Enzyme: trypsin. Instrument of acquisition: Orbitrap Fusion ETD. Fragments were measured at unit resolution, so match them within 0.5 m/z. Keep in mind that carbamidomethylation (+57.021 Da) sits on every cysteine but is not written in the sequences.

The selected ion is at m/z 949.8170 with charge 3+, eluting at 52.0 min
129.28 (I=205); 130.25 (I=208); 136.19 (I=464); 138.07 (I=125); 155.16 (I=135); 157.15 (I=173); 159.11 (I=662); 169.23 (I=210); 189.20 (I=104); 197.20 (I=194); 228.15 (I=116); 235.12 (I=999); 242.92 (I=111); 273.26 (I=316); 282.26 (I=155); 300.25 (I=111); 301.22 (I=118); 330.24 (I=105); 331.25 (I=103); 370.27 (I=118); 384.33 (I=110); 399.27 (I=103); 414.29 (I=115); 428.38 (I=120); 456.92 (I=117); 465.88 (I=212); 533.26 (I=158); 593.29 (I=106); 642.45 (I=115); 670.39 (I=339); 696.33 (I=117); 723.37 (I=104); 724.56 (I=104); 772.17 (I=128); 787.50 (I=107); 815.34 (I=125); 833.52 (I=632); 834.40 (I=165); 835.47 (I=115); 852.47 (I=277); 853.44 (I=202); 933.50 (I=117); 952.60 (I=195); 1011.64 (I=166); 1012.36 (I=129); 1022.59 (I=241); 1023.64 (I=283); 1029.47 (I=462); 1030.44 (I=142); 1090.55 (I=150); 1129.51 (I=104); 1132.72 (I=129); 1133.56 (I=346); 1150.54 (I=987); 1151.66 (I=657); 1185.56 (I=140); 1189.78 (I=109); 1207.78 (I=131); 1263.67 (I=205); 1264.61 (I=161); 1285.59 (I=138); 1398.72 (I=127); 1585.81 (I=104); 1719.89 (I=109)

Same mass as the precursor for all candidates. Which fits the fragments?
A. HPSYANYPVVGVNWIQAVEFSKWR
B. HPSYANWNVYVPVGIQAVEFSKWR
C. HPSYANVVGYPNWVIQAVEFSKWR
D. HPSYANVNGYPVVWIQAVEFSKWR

Pick A, HPSYANYPVVGVNWIQAVEFSKWR. b and y ions matched to peaks: 16 for A, 9 for B, 10 for C and 9 for D.

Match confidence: 99%
Peaks accounted for: 723.37 (y_5), 852.47 (y_6), 1022.59 (y_8), 1150.54 (y_9), 1263.67 (y_10), 1719.89 (y_14), 235.12 (b_2), 670.39 (b_6), 833.52 (b_7), 465.88 (b_8^2+), 1029.47 (b_9), 1185.56 (b_11), 593.29 (b_11^2+), 1398.72 (b_13), 157.15 (y_1-18), 933.50 (y_7-18), 1133.56 (y_9-17), 815.34 (b_7-18), 136.19 (immonium Y), 159.11 (immonium W), 1030.44 (b_9 M+1), 1151.66 (y_9 M+1), 1264.61 (y_10 M+1)